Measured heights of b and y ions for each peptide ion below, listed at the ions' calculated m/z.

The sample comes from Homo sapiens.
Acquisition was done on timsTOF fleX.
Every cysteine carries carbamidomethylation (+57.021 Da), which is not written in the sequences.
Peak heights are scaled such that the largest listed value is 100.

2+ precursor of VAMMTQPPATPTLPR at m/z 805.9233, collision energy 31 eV
272.172 = 39 (y2)
433.194 = 20 (b4)
534.241 = 38 (b5)
583.356 = 80 (y5)
662.300 = 100 (b6)
684.404 = 32 (y6)
755.441 = 25 (y7)
759.353 = 74 (b7)
852.494 = 41 (y8)
856.406 = 64 (b8)
927.443 = 20 (b9)
949.547 = 73 (y9)
1028.490 = 26 (b10)
1077.605 = 61 (y10)
1178.653 = 26 (y11)
1309.693 = 7 (y12)
1339.675 = 45 (b13)

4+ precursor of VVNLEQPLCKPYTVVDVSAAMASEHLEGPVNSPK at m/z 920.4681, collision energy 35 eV
313.187 = 61 (b3)
331.198 = 39 (y3)
426.271 = 78 (b4)
539.288 = 35 (y10²⁺)
555.314 = 100 (b5)
641.362 = 63 (y6)
682.844 = 72 (y13²⁺)
683.372 = 53 (b6)
698.383 = 61 (y7)
721.379 = 73 (b12²⁺)
748.364 = 10 (y14²⁺)
771.903 = 87 (b13²⁺)
783.883 = 64 (y15²⁺)
819.401 = 87 (y16²⁺)
821.437 = 45 (b14²⁺)
827.426 = 48 (y8)
862.917 = 53 (y17²⁺)
870.971 = 99 (b15²⁺)
893.509 = 73 (b8)
912.451 = 88 (y18²⁺)
928.485 = 80 (b16²⁺)
969.965 = 87 (y19²⁺)
1019.499 = 39 (y20²⁺)
1053.540 = 33 (b9)
1057.054 = 31 (b19²⁺)
1069.033 = 56 (y21²⁺)
1077.569 = 20 (y10)
1119.557 = 62 (y22²⁺)
1181.635 = 48 (b10)
1249.615 = 50 (y24²⁺)
1364.680 = 50 (y13)
1393.678 = 8 (y26²⁺)

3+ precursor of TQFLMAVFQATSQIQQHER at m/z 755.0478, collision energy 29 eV
377.182 = 100 (b3)
490.266 = 53 (b4)
563.784 = 70 (y9²⁺)
692.344 = 21 (b6)
736.866 = 60 (y12²⁺)
786.400 = 35 (y13²⁺)
791.412 = 46 (b7)
810.422 = 37 (y6)
821.918 = 92 (y14²⁺)
887.439 = 90 (y15²⁺)
938.480 = 33 (y7)
943.981 = 63 (y16²⁺)
1017.515 = 92 (y17²⁺)
1081.544 = 50 (y18²⁺)
1137.576 = 6 (b10)
1472.724 = 15 (y12)

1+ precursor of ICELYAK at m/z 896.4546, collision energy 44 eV
381.213 = 100 (y3)
403.165 = 91 (b3)
494.297 = 60 (y4)
516.249 = 32 (b4)
623.340 = 54 (y5)
679.312 = 94 (b5)
750.349 = 86 (b6)

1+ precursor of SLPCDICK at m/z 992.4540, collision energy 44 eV
307.143 = 49 (y2)
458.207 = 23 (b4)
573.234 = 48 (b5)
686.318 = 39 (b6)
695.285 = 87 (y5)
792.338 = 100 (y6)
846.348 = 39 (b7)

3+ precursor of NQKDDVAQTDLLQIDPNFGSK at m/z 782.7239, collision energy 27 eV
503.254 = 66 (y9²⁺)
558.252 = 37 (b10²⁺)
601.258 = 45 (b5)
614.794 = 67 (b11²⁺)
649.330 = 69 (y6)
671.336 = 43 (b12²⁺)
700.326 = 60 (b6)
724.375 = 67 (y13²⁺)
735.365 = 98 (b13²⁺)
764.357 = 100 (y7)
771.363 = 48 (b7)
791.907 = 9 (b14²⁺)
849.421 = 40 (b15²⁺)
877.441 = 53 (y8)
1005.500 = 26 (y9)
1028.503 = 36 (b18²⁺)
1100.529 = 62 (b20²⁺)
1115.496 = 39 (b10)
1228.580 = 50 (b11)
1231.668 = 27 (y11)
1341.664 = 47 (b12)

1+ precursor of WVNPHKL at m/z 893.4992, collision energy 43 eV
397.256 = 91 (y3)
494.309 = 53 (y4)
608.352 = 73 (y5)
634.310 = 64 (b5)
762.405 = 100 (b6)

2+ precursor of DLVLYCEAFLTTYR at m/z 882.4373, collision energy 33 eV
328.187 = 59 (b3)
439.230 = 67 (y3)
441.271 = 39 (b4)
540.278 = 100 (y4)
604.334 = 60 (b5)
653.362 = 57 (y5)
764.365 = 53 (b6)
800.430 = 38 (y6)
871.467 = 37 (y7)
893.407 = 50 (b7)
1000.510 = 55 (y8)
1160.541 = 46 (y9)
1224.597 = 39 (b10)
1325.645 = 42 (b11)
1436.688 = 41 (y11)
1535.756 = 46 (y12)

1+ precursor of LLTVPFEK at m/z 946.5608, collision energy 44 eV
423.224 = 63 (y3)
520.277 = 100 (y4)
619.345 = 94 (y5)
720.393 = 62 (y6)
800.455 = 53 (b7)

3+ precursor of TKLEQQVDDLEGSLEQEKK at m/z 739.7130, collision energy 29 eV
459.748 = 93 (y8²⁺)
472.277 = 52 (b4)
524.269 = 77 (y9²⁺)
529.262 = 84 (b9²⁺)
532.309 = 40 (y4)
585.804 = 93 (b10²⁺)
638.325 = 87 (y11²⁺)
661.352 = 100 (y5)
678.836 = 50 (b12²⁺)
728.394 = 33 (b6)
774.436 = 39 (y6)
861.468 = 69 (y7)
873.431 = 52 (y15²⁺)
918.489 = 47 (y8)
994.495 = 43 (y17²⁺)
1057.516 = 71 (b9)
1170.600 = 83 (b10)
1390.670 = 40 (y12)

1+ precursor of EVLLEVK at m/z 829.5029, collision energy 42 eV
229.118 = 51 (b2)
246.181 = 66 (y2)
342.202 = 41 (b3)
375.224 = 84 (y3)
455.286 = 80 (b4)
488.308 = 60 (y4)
584.329 = 100 (b5)
601.392 = 77 (y5)
683.397 = 23 (b6)
700.460 = 60 (y6)